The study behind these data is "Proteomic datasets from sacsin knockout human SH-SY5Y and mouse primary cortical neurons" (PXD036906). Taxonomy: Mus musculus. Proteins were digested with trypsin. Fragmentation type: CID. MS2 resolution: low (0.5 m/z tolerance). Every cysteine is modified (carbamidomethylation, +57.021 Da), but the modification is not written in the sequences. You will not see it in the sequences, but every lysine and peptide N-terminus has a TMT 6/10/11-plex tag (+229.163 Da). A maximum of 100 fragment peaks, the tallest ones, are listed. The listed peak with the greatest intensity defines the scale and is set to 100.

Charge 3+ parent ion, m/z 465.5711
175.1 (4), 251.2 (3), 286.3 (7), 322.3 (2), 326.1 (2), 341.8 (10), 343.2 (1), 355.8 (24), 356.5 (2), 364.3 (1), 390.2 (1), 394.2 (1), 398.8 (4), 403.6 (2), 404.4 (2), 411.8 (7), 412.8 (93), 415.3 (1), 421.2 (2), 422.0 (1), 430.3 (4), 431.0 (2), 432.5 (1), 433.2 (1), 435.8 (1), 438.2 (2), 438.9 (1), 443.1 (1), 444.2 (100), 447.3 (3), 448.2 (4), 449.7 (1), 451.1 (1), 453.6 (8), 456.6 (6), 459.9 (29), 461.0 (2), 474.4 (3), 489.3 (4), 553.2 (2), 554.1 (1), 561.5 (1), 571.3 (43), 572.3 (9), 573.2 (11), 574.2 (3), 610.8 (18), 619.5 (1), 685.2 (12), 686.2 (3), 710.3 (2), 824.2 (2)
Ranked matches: {"ASNAHNPPSDR": 0.99}
Mods: only the fixed ones | Molecular formula: C54[13C]4H92N19[15N]O20 | Precursor mass error: +1.0 ppm | Backbone bonds with an ion: 5 of 10 | Protein's organism: Mus musculus
Matched peaks:
175.1,y1
571.3,y5
286.3,y5++
685.2,y6
411.8,y7++
447.3,y8++
573.2,b4
710.3,b5
355.8,b5++
824.2,b6
412.8,b6++
610.8,b10++
459.9,parent-H2O+++
572.3,y5 isotope
574.2,b4 isotope
686.2,y6 isotope